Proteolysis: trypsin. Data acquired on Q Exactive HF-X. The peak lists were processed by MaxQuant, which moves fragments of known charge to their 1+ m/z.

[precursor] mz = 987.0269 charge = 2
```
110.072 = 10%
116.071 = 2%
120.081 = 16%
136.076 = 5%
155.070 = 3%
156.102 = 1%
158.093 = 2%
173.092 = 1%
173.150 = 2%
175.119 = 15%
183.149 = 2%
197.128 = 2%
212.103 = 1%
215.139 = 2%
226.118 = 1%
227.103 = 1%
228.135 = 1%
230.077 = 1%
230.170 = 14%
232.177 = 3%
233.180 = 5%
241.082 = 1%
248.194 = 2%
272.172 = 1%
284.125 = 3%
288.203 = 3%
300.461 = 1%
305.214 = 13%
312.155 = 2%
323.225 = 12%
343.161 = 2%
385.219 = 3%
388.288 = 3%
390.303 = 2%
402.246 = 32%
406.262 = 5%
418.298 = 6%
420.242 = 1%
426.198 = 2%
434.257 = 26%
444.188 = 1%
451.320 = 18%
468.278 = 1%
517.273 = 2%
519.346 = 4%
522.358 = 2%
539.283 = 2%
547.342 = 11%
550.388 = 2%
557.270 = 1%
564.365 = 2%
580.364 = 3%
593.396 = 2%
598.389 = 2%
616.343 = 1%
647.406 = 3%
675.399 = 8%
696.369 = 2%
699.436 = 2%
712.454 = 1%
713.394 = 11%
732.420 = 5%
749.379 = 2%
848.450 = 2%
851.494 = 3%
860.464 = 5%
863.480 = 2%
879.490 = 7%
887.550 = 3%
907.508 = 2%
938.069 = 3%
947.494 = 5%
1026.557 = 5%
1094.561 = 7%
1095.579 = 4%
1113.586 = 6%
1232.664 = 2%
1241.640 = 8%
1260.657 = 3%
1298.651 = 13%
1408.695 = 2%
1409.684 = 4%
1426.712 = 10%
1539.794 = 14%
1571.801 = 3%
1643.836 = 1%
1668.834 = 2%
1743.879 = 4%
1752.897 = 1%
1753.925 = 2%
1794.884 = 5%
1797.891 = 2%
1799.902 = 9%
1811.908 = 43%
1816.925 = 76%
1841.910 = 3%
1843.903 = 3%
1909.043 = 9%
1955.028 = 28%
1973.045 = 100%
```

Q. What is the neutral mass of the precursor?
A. M = (m/z − 1.00728) × 2 = 1972.039 Da.

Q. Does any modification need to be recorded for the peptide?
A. Yes; a TMTpro tag on the N-terminus.

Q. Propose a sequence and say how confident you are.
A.
* [TMTpro]-EIQGFFSFPVDNLR [high]

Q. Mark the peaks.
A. 175.119 y1 | 288.203 y2 | 402.246 y3 | 517.273 y4 | 616.343 y5 | 713.394 y6 | 860.464 y7 | 947.494 y8 | 1094.561 y9 | 1241.640 y10 | 1298.651 y11 | 1426.712 y12 | 1539.794 y13 | 434.257 b1 | 547.342 b2 | 675.399 b3 | 732.420 b4 | 879.490 b5 | 1026.557 b6 | 1113.586 b7 | 1260.657 b8 | 1571.801 b11 | 158.093 y1-NH3 | 385.219 y3-NH3 | 696.369 y6-NH3 | 1408.695 y12-H2O | 1409.684 y12-NH3 | 1095.579 b7-H2O | 1668.834 b12-NH3 | 406.262 a1 | 519.346 a2 | 647.406 a3 | 851.494 a5 | 1232.664 a8 | 1973.045 precursor | 312.155 internal PVD | 343.161 internal DNL | 426.198 internal PVDN | 539.283 internal PVDNL | 120.081 imm(F) | 305.214 intact tag

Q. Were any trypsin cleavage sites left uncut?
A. It has none.

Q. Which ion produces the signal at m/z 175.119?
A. For m/z 175.119, the assignment is y1: the last residue (R), charge 1+.